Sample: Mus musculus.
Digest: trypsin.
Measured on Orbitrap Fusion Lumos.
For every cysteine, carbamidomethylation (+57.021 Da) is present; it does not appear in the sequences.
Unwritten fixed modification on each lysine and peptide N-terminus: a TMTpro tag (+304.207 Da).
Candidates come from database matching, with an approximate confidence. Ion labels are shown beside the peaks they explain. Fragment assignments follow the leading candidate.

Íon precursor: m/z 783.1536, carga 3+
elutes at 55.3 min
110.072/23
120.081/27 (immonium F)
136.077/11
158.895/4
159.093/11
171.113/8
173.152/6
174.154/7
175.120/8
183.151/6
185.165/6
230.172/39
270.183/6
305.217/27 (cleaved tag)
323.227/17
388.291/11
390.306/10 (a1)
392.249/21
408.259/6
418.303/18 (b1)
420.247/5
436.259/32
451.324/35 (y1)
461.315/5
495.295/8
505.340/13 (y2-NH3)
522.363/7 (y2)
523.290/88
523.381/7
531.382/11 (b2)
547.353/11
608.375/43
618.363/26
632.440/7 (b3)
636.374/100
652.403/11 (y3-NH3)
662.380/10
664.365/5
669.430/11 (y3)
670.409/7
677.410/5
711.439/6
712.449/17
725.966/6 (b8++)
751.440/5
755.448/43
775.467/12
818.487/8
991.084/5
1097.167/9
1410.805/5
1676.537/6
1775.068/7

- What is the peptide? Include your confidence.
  {"LLTTIGKDLDFAK": "99%"}

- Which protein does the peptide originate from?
  Eukaryotic translation initiation factor 4 gamma 1 (Eif4g1, Q6NZJ6), residues 942 to 954.